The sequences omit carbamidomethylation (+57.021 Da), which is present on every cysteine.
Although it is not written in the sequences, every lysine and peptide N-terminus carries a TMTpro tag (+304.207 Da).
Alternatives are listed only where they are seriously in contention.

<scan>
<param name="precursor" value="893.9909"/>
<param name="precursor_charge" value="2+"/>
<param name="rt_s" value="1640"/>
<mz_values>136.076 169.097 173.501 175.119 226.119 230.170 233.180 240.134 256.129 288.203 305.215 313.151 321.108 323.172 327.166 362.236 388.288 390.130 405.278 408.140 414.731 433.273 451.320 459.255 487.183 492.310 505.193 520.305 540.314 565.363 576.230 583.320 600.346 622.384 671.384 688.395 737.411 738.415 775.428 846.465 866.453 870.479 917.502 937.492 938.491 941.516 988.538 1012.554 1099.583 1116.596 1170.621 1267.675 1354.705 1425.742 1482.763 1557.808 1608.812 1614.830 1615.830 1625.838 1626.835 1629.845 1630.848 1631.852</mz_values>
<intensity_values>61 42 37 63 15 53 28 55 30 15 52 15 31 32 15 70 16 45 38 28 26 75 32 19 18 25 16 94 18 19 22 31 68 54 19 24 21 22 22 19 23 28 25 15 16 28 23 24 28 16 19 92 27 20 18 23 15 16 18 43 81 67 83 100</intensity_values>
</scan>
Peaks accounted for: y1 = 175.119, y2 = 288.203, y6 = 600.346, y7 = 671.384, y9 = 870.479, y10 = 941.516, y11 = 1012.554, y12 = 1099.583, y13 = 1170.621, y14 = 1267.675, y15 = 1354.705, y16 = 1425.742, b1 = 362.236, b2 = 433.273, b3 = 520.305, b5 = 688.395, b6 = 775.428, b7 = 846.465, b8 = 917.502, b9 = 988.538, b10 = 1116.596, y6-NH3 = 583.320, b15-NH3 = 1482.763, a2 = 405.278, a3 = 492.310, internal-PA = 169.097, internal-APG = 226.119, internal-ASP = 256.129, internal-PGAS = 313.151, internal-ASPA = 327.166, tag ion = 305.215
Top hit: GASPASAAAQAPGASLR
Confidence: almost certain, 99%
Close rivals: none
Cleavages seen: 13 of 16; Precursor neutral mass: 1785.967 Da; Stretches of unproven order: P12-S15

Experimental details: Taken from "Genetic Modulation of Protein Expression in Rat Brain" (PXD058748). The sample derives from Rattus norvegicus. Recorded for this sample: material: whole brain. Proteins were subjected to digestion with trypsin. Recorded with HCD fragmentation (instrument: Orbitrap Fusion).